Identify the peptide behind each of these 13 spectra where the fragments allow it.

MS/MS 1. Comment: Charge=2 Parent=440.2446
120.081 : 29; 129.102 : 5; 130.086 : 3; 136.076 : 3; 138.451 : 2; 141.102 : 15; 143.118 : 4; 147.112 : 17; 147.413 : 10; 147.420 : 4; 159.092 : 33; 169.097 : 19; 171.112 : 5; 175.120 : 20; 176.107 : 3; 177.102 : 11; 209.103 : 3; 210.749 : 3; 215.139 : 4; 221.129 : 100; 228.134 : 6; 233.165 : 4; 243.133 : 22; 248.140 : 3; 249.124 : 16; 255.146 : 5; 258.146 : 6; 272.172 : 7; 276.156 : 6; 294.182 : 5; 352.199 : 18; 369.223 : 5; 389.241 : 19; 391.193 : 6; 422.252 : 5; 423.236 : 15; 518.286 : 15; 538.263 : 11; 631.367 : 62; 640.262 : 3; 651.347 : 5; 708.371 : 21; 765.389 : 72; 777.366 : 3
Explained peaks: 147.112 y(1) +K; 276.156 y(2) +E; 389.241 y(3) +L; 518.286 y(4) +E; 631.367 y(5) +I; 249.124 b(2) +TF; 129.102 y(1)-18; 130.086 y(1)-17; 258.146 y(2)-18; 221.129 a(2); 215.139 internal IE-28; 243.133 internal IE; 120.081 Imm-F
Likeliest peptide: TFIELEK (98%)
Monoisotopic mass: 878.4749 Da
Precursor error: -0.3 ppm
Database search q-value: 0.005
Protein's organism: Trichoplusia ni

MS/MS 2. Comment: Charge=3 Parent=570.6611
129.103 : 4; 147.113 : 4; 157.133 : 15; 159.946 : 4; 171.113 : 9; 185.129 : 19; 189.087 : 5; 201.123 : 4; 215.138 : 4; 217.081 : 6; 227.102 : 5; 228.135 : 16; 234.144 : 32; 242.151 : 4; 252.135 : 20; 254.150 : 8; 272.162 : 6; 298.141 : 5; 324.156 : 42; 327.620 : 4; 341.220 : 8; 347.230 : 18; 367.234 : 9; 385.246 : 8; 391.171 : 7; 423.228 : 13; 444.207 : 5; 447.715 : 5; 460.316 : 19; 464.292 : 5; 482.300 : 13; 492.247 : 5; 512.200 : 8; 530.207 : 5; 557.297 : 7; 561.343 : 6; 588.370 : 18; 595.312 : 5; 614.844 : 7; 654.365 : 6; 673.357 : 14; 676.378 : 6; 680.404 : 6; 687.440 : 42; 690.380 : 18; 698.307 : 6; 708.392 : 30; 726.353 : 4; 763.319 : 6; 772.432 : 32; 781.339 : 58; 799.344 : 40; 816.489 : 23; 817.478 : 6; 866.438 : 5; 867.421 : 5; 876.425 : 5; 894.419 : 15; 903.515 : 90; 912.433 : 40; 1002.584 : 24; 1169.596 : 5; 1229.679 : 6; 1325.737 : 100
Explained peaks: 147.113 y(1) +K; 234.144 y(2) +S; 347.230 y(3) +L; 460.316 y(4) +L; 588.370 y(5) +Q; 687.440 y(6) +V; 816.489 y(7) +E; 903.515 y(8) +S; 1002.584 y(9) +V; 614.844 y(11)(2+) +PE; 1325.737 y(12) +P; 185.129 b(2) +IA; 272.162 b(3) +S; 385.246 b(4) +L; 482.300 b(5) +P; 708.392 b(7) +PE; 129.103 y(1)-18; 654.365 y(12)-18(2+); 254.150 b(3)-18; 367.234 b(4)-18; 464.292 b(5)-18; 561.343 b(6)-18; 690.380 b(7)-18; 157.133 a(2); 680.404 a(7); 189.087 internal SE-28; 201.123 internal SL; 217.081 internal SE; 227.102 internal PE; 228.135 internal VQ; 242.151 internal QL; 324.156 internal PPE; 341.220 internal VQL; 423.228 internal PPEV; 444.207 internal SEVQ
Likeliest peptide: IASLPPEVSEVQLLSK (99%)
Monoisotopic mass: 1708.9611 Da
Precursor error: +0.2 ppm
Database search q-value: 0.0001

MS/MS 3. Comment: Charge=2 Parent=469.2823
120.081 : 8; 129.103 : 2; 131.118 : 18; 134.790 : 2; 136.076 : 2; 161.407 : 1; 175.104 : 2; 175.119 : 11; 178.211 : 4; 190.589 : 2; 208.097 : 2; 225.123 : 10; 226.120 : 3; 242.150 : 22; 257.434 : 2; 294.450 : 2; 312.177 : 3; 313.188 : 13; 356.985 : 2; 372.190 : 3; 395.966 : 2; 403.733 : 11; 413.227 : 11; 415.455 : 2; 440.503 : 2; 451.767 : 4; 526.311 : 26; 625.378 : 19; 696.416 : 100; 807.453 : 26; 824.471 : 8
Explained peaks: 175.119 y(1) +R; 312.177 y(2) +H; 413.227 y(3) +T; 526.311 y(4) +L; 625.378 y(5) +V; 696.416 y(6) +A; 824.471 y(7) +Q; 242.150 b(2) +LQ; 313.188 b(3) +A; 807.453 y(7)-17; 403.733 y(7)-18(2+); 225.123 b(2)-17
Likeliest peptide: LQAVLTHR (99%)
Monoisotopic mass: 936.5505 Da
Precursor error: -0.5 ppm
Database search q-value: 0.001

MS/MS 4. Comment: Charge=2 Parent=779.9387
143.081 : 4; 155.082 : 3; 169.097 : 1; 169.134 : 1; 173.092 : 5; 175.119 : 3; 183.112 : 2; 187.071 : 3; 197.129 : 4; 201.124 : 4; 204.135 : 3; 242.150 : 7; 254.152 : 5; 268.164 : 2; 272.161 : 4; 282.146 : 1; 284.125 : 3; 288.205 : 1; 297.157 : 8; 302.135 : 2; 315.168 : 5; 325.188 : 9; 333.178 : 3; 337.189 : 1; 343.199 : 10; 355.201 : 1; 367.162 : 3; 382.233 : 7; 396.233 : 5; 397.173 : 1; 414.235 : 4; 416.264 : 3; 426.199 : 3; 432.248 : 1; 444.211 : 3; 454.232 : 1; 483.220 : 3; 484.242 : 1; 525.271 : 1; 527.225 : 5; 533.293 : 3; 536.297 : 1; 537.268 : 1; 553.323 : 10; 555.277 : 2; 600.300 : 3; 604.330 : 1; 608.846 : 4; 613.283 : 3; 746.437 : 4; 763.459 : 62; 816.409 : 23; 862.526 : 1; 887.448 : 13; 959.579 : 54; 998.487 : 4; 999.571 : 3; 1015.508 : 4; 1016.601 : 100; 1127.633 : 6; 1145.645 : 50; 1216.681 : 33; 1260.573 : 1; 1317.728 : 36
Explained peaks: 175.119 y(1) +R; 288.205 y(2) +L; 416.264 y(3) +Q; 553.323 y(4) +H; 763.459 y(6) +PI; 862.526 y(7) +V; 959.579 y(8) +P; 1016.601 y(9) +G; 1145.645 y(10) +E; 1216.681 y(11) +A; 608.846 y(11)(2+); 1317.728 y(12) +T; 143.081 b(2) +AA; 242.150 b(3) +V; 343.199 b(4) +T; 414.235 b(5) +A; 600.300 b(7) +EG; 536.297 y(4)-17; 746.437 y(6)-17; 999.571 y(9)-17; 1127.633 y(10)-18; 325.188 b(4)-18; 525.271 b(6)-18; 155.082 internal GP; 169.134 internal PV-28; 173.092 internal TA; 183.112 internal VT-18; 187.071 internal EG; 197.129 internal PV; 201.124 internal VT; 254.152 internal GPV; 272.161 internal AVT; 284.125 internal EGP; 302.135 internal TAE
Likeliest peptide: AAVTAEGPVPIHQLR (99%)
Monoisotopic mass: 1557.8627 Da
Precursor error: +0.1 ppm
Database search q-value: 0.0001

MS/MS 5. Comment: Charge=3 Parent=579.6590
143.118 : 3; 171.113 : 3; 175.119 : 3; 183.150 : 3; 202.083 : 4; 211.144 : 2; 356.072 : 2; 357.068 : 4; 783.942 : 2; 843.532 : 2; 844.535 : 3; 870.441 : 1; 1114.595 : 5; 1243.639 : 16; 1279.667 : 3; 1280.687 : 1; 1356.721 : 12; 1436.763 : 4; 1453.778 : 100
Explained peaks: 175.119 y(1) +R; 1114.595 y(10); 1243.639 y(11) +E; 1356.721 y(12) +L; 1453.778 y(13) +P; 783.942 y(14)(2+) +I; 171.113 b(2) +GI; 870.441 y(8)-17; 1436.763 y(13)-17; 143.118 a(2); 183.150 internal IP-28; 211.144 internal IP
Likeliest peptide: GIIPLENISVRPASDR (90%)
Monoisotopic mass: 1735.9581 Da
Precursor error: -1.7 ppm
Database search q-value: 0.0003

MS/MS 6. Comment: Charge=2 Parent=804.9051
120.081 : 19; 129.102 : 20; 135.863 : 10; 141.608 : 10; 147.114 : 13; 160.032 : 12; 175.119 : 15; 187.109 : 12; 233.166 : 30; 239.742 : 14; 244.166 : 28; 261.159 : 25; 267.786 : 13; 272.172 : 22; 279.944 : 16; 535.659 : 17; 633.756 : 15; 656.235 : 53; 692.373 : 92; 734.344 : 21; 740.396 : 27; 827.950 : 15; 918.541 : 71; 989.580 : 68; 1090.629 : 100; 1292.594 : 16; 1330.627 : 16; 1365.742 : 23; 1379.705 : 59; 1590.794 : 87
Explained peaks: 175.119 y(1) +R; 272.172 y(2) +P; 692.373 y(6); 918.541 y(8) +IL; 989.580 y(9) +A; 1090.629 y(10) +T; 1379.705 y(12) +C(cam)E
Likeliest peptide: QTC(cam)ETAILGSLYPR (99%)
Monoisotopic mass: 1607.7977 Da
Precursor error: -1.3 ppm
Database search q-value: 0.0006
Protein's organism: Trichoplusia ni

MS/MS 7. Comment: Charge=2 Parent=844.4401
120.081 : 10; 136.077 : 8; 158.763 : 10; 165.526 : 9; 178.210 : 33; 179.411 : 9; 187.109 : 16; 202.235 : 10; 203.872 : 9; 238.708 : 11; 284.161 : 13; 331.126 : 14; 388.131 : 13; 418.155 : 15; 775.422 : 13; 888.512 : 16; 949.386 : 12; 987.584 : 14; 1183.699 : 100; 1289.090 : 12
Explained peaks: 775.422 y(7); 888.512 y(8) +L; 987.584 y(9) +V; 1183.699 y(11) +PV; 418.155 b(4); 187.109 internal SV; 284.161 internal SPV; 331.126 internal SQD
Likeliest peptide: SSQDSPVVLSVLDDVK (60%); alternatively SSQDSPVVLSVIDDVK (30%)
The sequence fits with Ile and with Leu.

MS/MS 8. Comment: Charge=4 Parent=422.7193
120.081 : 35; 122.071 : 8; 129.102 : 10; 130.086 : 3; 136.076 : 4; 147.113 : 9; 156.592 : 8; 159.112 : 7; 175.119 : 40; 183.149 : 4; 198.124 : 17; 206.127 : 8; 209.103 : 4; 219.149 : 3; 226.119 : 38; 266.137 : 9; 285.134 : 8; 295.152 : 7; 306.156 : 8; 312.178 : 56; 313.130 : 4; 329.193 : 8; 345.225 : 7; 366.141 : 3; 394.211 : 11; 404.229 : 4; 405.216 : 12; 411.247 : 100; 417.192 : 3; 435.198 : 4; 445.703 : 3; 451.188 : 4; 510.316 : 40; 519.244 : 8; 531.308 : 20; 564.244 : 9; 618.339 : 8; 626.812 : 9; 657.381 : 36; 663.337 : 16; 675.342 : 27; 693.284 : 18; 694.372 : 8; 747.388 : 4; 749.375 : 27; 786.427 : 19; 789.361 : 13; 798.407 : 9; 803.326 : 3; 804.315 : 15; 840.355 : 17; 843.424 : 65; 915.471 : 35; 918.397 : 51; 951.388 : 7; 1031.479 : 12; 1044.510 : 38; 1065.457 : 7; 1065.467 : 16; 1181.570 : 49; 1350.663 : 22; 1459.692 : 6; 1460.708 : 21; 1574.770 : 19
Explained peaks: 175.119 y(1) +R; 312.178 y(2) +H; 156.592 y(2)(2+); 411.247 y(3) +V; 206.127 y(3)(2+); 510.316 y(4) +V; 657.381 y(5) +F; 329.193 y(5)(2+); 786.427 y(6) +E; 915.471 y(7) +E; 1044.510 y(8) +E; 1181.570 y(9) +H; 626.812 y(10)(2+) +A; 1574.770 y(13) +PQP; 1031.479 b(9); 295.152 y(2)-17; 183.149 a(2); 198.124 internal PQ-28; 209.103 internal AH; 226.119 internal PQ; 306.156 internal PAH; 394.211 internal PQPA; 435.198 internal PAHE; 564.244 internal PAHEE; 693.284 internal PAHEEE; 120.081 Imm-F
Likeliest peptide: LPQPAHEEEFVVHR (99%)
Monoisotopic mass: 1686.8478 Da
Precursor error: +0.2 ppm
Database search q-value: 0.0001
Protein's organism: Trichoplusia ni

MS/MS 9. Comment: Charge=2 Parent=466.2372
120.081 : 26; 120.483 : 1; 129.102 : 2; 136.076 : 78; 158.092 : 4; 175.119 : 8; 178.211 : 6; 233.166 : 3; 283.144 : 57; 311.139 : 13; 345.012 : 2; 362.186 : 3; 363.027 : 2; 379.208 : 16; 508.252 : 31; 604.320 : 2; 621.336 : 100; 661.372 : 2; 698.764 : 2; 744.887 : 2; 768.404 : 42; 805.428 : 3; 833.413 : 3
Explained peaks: 175.119 y(1) +R; 379.208 y(3) +GF; 508.252 y(4) +E; 621.336 y(5) +L; 768.404 y(6) +F; 311.139 b(2) +YF; 158.092 y(1)-17; 362.186 y(3)-17; 283.144 a(2); 120.081 Imm-F; 136.076 Imm-Y
Likeliest peptide: YFLEGFR (95%)
Monoisotopic mass: 930.4600 Da
Precursor error: -0.1 ppm
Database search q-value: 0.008

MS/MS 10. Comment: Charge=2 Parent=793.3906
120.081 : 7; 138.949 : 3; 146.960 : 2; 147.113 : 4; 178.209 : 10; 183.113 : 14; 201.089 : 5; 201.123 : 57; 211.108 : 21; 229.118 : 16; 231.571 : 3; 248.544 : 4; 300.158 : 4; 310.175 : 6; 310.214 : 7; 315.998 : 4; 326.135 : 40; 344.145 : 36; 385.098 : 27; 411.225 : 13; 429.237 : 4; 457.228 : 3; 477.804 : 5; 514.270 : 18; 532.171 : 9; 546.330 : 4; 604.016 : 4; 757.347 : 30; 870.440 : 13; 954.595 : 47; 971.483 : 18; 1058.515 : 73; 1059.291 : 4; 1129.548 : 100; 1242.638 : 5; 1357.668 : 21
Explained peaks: 147.113 y(1) +K; 310.175 y(2) +Y; 514.270 y(4) +FG; 757.347 y(6) +NE; 870.440 y(7) +I; 971.483 y(8) +T; 1058.515 y(9) +S; 1129.548 y(10) +A; 1242.638 y(11) +I; 1357.668 y(12) +D; 229.118 b(2) +EV; 344.145 b(3) +D; 457.228 b(4) +I; 211.108 b(2)-18; 326.135 b(3)-18; 201.123 a(2); 429.237 a(4); 300.158 internal DIA; 120.081 Imm-F
Likeliest peptide: EVDIASTINEFGYK (99%)
Monoisotopic mass: 1584.7672 Da
Precursor error: -0.3 ppm
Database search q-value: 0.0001
Protein's organism: Trichoplusia ni

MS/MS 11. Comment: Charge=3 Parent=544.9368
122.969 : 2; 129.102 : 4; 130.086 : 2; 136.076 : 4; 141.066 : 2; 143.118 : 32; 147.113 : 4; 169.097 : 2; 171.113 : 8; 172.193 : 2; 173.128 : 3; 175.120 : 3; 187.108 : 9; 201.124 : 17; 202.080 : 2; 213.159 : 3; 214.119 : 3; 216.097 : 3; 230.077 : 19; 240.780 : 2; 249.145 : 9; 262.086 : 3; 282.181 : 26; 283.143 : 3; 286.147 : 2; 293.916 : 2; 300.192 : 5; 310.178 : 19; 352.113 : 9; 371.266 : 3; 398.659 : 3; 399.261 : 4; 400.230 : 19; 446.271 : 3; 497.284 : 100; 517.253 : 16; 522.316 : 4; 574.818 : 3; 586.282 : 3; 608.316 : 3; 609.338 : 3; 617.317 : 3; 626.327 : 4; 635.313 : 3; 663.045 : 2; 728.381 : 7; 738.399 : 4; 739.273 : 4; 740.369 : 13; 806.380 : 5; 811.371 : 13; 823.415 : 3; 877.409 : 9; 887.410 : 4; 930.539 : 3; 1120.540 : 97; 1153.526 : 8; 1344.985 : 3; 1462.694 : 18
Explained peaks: 147.113 y(1) +K; 310.178 y(2) +Y; 1120.540 y(9); 617.317 y(10)(2+) +I; 1462.694 y(12) +DN; 171.113 b(2) +GI; 129.102 y(1)-18; 130.086 y(1)-17; 608.316 y(10)-18(2+); 143.118 a(2); 136.076 Imm-Y
Likeliest peptide: GIDNIPDNVRNDYK (90%)
Monoisotopic mass: 1631.7903 Da
Precursor error: -1.1 ppm
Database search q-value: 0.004
Protein's organism: Trichoplusia ni

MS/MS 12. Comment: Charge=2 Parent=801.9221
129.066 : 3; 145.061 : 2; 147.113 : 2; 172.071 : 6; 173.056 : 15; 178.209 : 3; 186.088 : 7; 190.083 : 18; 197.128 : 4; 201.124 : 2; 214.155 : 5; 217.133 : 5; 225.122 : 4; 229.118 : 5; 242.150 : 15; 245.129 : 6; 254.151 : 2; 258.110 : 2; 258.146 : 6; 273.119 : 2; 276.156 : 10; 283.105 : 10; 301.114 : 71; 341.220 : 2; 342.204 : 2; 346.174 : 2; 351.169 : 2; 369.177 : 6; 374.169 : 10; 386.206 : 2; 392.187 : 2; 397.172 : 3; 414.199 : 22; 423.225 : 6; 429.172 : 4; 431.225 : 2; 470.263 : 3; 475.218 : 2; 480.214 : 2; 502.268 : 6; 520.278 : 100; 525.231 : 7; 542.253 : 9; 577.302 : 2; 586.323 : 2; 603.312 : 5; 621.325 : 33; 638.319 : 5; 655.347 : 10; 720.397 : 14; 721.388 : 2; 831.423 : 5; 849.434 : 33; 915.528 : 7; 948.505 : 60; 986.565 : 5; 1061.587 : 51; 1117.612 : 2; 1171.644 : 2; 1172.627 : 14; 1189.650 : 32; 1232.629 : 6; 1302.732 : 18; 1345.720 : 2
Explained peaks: 147.113 y(1) +K; 276.156 y(2) +E; 423.225 y(3) +F; 520.278 y(4) +P; 621.325 y(5) +T; 720.397 y(6) +V; 849.434 y(7) +E; 948.505 y(8) +V; 1061.587 y(9) +I; 1189.650 y(10) +Q; 1302.732 y(11) +L; 173.056 b(2) +DG; 301.114 b(3) +Q; 414.199 b(4) +L; 542.253 b(5) +Q; 655.347 b(6) +I; 258.146 y(2)-18; 502.268 y(4)-18; 603.312 y(5)-18; 831.423 y(7)-18; 1171.644 y(10)-18; 1172.627 y(10)-17; 586.323 y(10)-18(2+); 283.105 b(3)-18; 397.172 b(4)-17; 525.231 b(5)-17; 638.319 b(6)-17; 145.061 a(2); 273.119 a(3); 386.206 a(4); 186.088 internal GQ; 201.124 internal VT; 214.155 internal QL-28; 217.133 internal PF-28; 229.118 internal VE; 242.150 internal QL; 245.129 internal PF; 341.220 internal QIV; 342.204 internal IVE; 346.174 internal TPF; 374.169 internal PFE; 470.263 internal QIVE; 475.218 internal TPFE
Likeliest peptide: DGQLQIVEVTPFEK (99%)
Monoisotopic mass: 1601.8301 Da
Precursor error: -0.3 ppm
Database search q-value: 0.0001

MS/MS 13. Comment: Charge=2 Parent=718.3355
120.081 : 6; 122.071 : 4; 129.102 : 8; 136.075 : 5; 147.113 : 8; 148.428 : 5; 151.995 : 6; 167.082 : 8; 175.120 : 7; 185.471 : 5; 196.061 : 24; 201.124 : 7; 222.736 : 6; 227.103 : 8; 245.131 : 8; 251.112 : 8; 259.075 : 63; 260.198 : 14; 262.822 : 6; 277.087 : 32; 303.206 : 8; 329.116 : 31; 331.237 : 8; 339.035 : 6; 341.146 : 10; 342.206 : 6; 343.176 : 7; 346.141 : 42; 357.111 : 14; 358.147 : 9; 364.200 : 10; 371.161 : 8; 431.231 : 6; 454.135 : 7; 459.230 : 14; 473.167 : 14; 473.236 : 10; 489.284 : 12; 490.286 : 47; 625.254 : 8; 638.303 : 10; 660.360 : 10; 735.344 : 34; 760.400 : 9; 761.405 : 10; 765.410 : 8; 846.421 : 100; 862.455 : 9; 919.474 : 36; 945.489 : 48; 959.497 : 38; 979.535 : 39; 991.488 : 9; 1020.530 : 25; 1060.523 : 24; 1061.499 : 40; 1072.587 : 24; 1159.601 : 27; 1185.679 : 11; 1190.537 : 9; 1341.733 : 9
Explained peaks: 147.113 y(1) +K; 260.198 y(2) +L; 331.237 y(3) +A; 660.360 y(6) +VDD; 846.421 y(8) +GE; 945.489 y(9) +V; 1060.523 y(10) +D; 1159.601 y(11) +V; 277.087 b(2) +EM(ox); 129.102 y(1)-18; 259.075 b(2)-18; 358.147 b(3)-18; 473.167 b(4)-18
Likeliest peptide: EM(ox)VDVGEVDDALK (99%)
Monoisotopic mass: 1434.6548 Da
Precursor error: +1.1 ppm
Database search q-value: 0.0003
Protein's organism: Trichoplusia ni

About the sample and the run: Organisms in this study: Spodoptera frugiperda and Trichoplusia ni. Digestion enzyme: trypsin. Processing: isotope clusters collapsed and converted to charge 1; other peaks left as measured.